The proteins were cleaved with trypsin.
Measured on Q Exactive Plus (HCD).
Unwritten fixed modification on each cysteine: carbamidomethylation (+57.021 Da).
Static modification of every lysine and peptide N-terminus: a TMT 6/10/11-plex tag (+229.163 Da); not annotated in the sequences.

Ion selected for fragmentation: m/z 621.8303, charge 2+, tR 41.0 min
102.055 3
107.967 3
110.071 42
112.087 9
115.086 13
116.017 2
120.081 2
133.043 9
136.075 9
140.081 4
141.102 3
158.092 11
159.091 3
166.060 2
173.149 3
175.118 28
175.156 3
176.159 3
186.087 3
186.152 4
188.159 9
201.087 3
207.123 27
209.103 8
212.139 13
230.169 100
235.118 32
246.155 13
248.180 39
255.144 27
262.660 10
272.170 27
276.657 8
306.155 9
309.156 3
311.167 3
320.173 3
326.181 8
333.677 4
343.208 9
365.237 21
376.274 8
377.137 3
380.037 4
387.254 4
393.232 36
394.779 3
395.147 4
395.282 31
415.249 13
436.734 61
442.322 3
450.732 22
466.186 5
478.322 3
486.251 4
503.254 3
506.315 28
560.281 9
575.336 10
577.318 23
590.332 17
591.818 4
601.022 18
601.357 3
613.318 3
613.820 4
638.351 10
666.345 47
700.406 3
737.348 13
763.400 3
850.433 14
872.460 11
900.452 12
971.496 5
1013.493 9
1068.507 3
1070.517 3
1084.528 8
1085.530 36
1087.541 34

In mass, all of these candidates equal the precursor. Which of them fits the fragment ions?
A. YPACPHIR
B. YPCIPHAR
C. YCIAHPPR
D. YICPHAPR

D (YICPHAPR). Matching the b and y ions to the spectrum gives 3 for A, 5 for B, 8 for C and 14 for D.

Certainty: 0.99
Assignments: 175.12: y1, 272.17: y2, 343.21: y3, 577.32: y5, 737.35: y6, 850.43: y7, 393.23: b1, 506.32: b2, 666.35: b3, 763.40: b4, 900.45: b5, 450.73: b5²⁺, 971.50: b6, 486.25: b6²⁺, 158.09: y1-NH3, 255.14: y2-NH3, 326.18: y3-NH3, 365.24: a1, 478.32: a2, 638.35: a3, 872.46: a5, 613.32: prec-NH3²⁺, 306.16: internal PHA, 395.15: internal CPH, 466.19: internal CPHA, 110.07: H immonium, 112.09: R-NH3 immonium, 133.04: C(cam) immonium, 136.08: Y immonium, 230.17: whole tag, 613.82: prec-NH3²⁺ M+1